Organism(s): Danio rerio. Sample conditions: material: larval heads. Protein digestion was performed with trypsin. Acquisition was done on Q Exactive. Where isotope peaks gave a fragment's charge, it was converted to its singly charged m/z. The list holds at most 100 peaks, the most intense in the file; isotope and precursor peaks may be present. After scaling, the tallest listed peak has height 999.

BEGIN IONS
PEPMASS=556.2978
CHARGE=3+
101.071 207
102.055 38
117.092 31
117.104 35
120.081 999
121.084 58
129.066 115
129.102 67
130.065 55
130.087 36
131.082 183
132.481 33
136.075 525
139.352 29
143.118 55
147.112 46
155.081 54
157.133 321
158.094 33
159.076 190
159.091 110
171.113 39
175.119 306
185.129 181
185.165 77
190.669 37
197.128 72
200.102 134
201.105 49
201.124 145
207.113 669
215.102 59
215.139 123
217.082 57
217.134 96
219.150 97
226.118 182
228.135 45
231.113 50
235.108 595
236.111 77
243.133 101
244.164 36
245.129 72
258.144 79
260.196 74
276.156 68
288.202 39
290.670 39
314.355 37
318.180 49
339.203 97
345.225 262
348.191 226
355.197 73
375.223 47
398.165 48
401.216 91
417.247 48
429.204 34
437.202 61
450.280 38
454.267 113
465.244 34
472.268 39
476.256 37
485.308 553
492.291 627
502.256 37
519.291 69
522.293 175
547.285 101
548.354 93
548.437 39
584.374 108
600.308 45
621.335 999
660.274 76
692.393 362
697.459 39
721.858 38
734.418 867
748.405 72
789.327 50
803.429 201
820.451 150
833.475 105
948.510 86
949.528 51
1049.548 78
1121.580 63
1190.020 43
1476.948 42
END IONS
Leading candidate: AYLAGAATDVIEFGLR (confidence 0.99)
Modified residues: none
Formula: C76H119N19O23
Bond coverage: 13 of 15
Neutral mass: 1665.872 Da
Order not shown by the fragments: A1-Y2, A4-G5
Fragment annotation: int. AG-CO (101.071), immonium E (102.055), immonium F (120.081), immonium F isotope (121.084), int. AG (129.066), immonium Y (136.075), int. GL-CO (143.118), int. LA-CO (157.133), y1-NH3 (158.094), int. GL (171.113), y1 (175.119), int. LA (185.129), int. AGA (200.102), int. AGA isotope (201.105), a2 (207.113), int. DV (215.102), int. IE-CO (215.139), int. TD (217.082), b2 (235.108), b2 isotope (236.111), int. IE (243.133), y2 (288.202), int. FGL (318.180), y3 (345.225), b3 (348.191), b4-H2O (401.216), y7(2+) (417.247), b5 (476.256), y4 (492.291), a6 (519.291), b6 (547.285), b7-H2O (600.308), y5 (621.335), y6 (734.418), y7 (833.475), y8 (948.510), y9 (1049.548)